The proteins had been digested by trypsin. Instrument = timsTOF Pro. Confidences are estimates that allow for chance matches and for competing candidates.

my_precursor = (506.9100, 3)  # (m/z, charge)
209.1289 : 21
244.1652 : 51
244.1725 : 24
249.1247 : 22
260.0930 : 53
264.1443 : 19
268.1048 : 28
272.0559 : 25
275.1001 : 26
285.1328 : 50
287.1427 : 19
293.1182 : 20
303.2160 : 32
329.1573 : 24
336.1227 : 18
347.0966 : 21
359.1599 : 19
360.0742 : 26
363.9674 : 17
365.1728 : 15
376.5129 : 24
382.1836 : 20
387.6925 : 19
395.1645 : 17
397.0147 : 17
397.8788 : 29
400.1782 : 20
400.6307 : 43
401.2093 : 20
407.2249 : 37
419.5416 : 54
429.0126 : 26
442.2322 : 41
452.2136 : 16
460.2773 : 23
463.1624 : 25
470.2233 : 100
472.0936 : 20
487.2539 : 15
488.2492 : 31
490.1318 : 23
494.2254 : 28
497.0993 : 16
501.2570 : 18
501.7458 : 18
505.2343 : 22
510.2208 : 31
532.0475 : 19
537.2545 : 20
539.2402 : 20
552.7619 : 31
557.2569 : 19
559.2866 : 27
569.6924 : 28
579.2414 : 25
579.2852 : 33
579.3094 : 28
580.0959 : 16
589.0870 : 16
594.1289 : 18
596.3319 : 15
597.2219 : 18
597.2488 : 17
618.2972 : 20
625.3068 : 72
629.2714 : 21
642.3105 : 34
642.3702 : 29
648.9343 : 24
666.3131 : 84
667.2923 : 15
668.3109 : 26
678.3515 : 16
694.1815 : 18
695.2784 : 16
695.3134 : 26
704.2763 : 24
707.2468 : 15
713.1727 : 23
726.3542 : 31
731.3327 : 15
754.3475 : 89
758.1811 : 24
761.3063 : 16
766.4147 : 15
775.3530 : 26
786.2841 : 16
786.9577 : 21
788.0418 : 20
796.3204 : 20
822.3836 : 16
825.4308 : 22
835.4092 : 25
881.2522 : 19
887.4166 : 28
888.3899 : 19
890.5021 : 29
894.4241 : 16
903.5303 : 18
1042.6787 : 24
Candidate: FHPVSGEVSGDYPK
Confidence in the match: 0.99
Formula: C69H99N17O22 | Calculated monoisotopic mass: 1517.7151 Da | Mass error: -4.5 ppm | Backbone bonds with an ion: 8 of 13 | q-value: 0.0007 | Protein match: Hemopexin (hpxb, A0A8D0ARE1) | Protein positions: 223-236
What each peak is: [(244.1652, "y2"), (285.1328, "b2"), (382.1836, "b3"), (407.2249, "y3"), (505.2343, "y4-NH3"), (579.2852, "y5"), (625.3068, "b6"), (629.2714, "b12-H2O²⁺"), (666.3131, "y6"), (726.3542, "a7"), (754.3475, "b7"), (835.4092, "b8-H2O"), (894.4241, "y8")]